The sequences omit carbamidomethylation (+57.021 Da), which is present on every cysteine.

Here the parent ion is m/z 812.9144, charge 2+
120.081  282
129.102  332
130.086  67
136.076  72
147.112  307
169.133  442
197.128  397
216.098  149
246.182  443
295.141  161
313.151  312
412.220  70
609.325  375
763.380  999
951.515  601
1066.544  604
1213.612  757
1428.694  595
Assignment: VPSQFDGTALSFEVK (confidence 99%)
PTMs: none
Monoisotopic mass: 1623.8144 Da
Matched intensity: 99%
Backbone bonds with an ion: 8 of 14
Protein match: Peptidase M14 domain-containing protein (PP_2364, Q88KC6)
Organism: Pseudomonas putida
Residues the ladder does not order: S3-Q4, G7-L10, S11-E13
Peak labels:
147.112 → y(1)
246.182 → y(2)
609.325 → y(5)
951.515 → y(9)
1066.544 → y(10)
1213.612 → y(11)
1428.694 → y(13)
763.380 → y(14)^2
197.128 → b(2)
412.220 → b(4)
129.102 → y(1)-H2O
130.086 → y(1)-NH3
169.133 → a(2)
216.098 → int(SQ)
295.141 → int(PSQ-H2O)
313.151 → int(PSQ)
120.081 → Imm-F

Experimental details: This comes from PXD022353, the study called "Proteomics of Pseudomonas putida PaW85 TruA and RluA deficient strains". Organism of origin: Pseudomonas putida KT2440. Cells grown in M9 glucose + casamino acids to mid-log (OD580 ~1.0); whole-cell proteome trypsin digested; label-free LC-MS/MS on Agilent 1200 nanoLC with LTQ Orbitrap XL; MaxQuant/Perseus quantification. Enzyme used for proteolysis: trypsin. The measurements were made on LTQ Orbitrap XL.